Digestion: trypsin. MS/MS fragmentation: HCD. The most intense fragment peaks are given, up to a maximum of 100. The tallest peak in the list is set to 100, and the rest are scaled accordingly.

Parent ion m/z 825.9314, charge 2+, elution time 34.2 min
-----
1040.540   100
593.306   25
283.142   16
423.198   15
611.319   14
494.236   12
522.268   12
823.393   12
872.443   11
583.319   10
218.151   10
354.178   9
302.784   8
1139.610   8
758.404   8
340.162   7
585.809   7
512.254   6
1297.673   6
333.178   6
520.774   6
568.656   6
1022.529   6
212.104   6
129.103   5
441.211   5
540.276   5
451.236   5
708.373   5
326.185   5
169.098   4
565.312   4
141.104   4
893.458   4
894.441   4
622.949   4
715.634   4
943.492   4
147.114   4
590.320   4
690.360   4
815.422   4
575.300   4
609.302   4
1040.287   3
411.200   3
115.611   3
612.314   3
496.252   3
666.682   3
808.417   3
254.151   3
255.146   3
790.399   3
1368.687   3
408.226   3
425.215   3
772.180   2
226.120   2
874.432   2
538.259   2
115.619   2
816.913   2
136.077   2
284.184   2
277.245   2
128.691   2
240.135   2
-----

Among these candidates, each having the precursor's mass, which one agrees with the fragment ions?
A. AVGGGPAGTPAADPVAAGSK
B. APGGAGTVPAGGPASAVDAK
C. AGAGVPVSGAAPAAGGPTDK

B. The matched b and y ions number 3 for A, 23 for B and 2 for C.

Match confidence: 99%
Fragment matches: y1+ +K at 147.114 | y2+ +A at 218.151 | y3+ +D at 333.178 | y6+ +SAV at 590.320 | y8+ +PA at 758.404 | y9+ +G at 815.422 | y10+ +G at 872.443 | y11+ +A at 943.492 | y12+ +P at 1040.540 | y12++ at 520.774 | y13+ +V at 1139.610 | y15+ +GT at 1297.673 | y16+ +A at 1368.687 | y19++ +PGG at 790.399 | b2+ +AP at 169.098 | b3+ +G at 226.120 | b4+ +G at 283.142 | b5+ +A at 354.178 | b6+ +G at 411.200 | b7+ +T at 512.254 | b8+ +V at 611.319 | b9+ +P at 708.373 | b12+ +AGG at 893.458 | y1-H2O+ at 129.103 | y12-H2O+ at 1022.529 | y14-NH3++ at 612.314 | b7-H2O+ at 494.236 | b8-H2O+ at 593.306 | b9-H2O+ at 690.360 | a2+ at 141.104 | a4+ at 255.146 | a5+ at 326.185 | a8+ at 583.319 | prec-H2O++ at 816.913 | internal PGG at 212.104 | internal PGGAG at 340.162 | internal PGGAGT at 441.211